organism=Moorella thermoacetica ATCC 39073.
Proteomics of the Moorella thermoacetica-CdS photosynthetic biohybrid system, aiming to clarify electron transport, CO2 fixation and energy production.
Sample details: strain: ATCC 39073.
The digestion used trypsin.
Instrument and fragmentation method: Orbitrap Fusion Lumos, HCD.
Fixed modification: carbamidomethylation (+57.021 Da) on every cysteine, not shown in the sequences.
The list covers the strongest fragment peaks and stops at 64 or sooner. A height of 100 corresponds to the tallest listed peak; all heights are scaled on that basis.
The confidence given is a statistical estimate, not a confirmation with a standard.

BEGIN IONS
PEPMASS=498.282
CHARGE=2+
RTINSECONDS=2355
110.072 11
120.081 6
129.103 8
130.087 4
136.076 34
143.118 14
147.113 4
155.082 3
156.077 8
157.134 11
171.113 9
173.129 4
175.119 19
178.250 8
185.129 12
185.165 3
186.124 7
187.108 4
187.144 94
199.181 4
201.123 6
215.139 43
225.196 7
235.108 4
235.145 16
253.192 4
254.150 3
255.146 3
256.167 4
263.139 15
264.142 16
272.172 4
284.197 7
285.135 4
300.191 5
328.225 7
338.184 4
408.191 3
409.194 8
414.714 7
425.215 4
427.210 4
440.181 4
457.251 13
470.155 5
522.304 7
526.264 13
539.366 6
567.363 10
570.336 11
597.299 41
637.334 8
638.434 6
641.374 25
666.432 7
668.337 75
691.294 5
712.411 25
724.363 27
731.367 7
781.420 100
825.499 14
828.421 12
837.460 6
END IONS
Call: TLLAATSYR
Reliability: 0.99
Competing matches: n/a
PTMs: none
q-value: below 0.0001
Neutral mass: 994.549 Da
Fragment matches: y7 = 781.420 | a2 = 187.144 | y6 = 668.337 | b2 = 215.139 | y5 = 597.299 | imm Y = 136.076 | y1 = 175.119 | y4 = 526.264 | int. LA = 185.129 | int. LA-28 = 157.134 | b3 = 328.225 | int. LAA = 256.167 | y2 = 338.184 | y3 = 425.215 | y3-17 = 408.191
Looks chimeric with: AVLAAIANPR (2+), giving b2 = 171.113 | y2 = 272.172 | b3 = 284.197 | y4 = 457.251 | y5 = 570.336 | y6 = 641.374 | y7 = 712.411 | y8 = 825.499